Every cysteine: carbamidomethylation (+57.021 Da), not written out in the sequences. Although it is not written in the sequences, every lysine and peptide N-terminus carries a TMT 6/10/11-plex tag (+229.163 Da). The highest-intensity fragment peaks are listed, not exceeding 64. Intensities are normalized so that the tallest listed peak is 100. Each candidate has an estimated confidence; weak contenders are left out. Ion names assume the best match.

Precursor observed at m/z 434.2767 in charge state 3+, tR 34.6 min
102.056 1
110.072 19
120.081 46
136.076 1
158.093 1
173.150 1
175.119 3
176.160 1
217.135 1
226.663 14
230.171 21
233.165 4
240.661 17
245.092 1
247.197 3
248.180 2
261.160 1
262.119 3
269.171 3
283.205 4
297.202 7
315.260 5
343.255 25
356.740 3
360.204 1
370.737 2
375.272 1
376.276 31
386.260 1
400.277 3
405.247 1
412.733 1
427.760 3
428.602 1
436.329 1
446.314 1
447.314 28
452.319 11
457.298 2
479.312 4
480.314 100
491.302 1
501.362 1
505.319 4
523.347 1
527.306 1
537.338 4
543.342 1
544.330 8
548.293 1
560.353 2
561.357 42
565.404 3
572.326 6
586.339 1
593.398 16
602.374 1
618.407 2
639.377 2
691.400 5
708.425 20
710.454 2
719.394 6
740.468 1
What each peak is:
| m/z | ion |
|---|---|
| 376.276 | y1 +K |
| 447.314 | y2 +A |
| 561.357 | y3 +N |
| 708.425 | y4 +F |
| 343.255 | b1 +L |
| 480.314 | b2 +H |
| 240.661 | b2^2 |
| 593.398 | b3 +I |
| 297.202 | b3^2 |
| 740.468 | b4 +F |
| 370.737 | b4^2 |
| 427.760 | b5^2 +N |
| 544.330 | y3-NH3 |
| 691.400 | y4-NH3 |
| 315.260 | a1 |
| 452.319 | a2 |
| 565.404 | a3 |
| 428.602 | prec-NH3^3 |
| 233.165 | internal IF-CO |
| 261.160 | internal IF |
| 262.119 | internal FN |
| 110.072 | immonium H |
| 120.081 | immonium F |
| 230.171 | intact tag |
Top candidate: LHIFNAK
Confidence: 99%
Modified residues: only the fixed ones
Formula: C56[13C]8H103N13[15N]2O13
Precursor mass error: +1.1 ppm
Explained intensity: 82%
Bond coverage: 6 of 6
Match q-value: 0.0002
Protein's organism: Rattus norvegicus
Neutral mass: 1299.808 Da
Order taken from the database: none

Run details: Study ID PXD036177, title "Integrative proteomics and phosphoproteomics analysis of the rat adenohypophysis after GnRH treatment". The sample was sourced from Rattus norvegicus. Conditions of this sample: material: adenohypophysis; multiplexed conditions: negative control and GnRH (gonadorelin) treated. Digestion protease: trypsin. Instrument used: Q Exactive HF. Fragmentation used: HCD.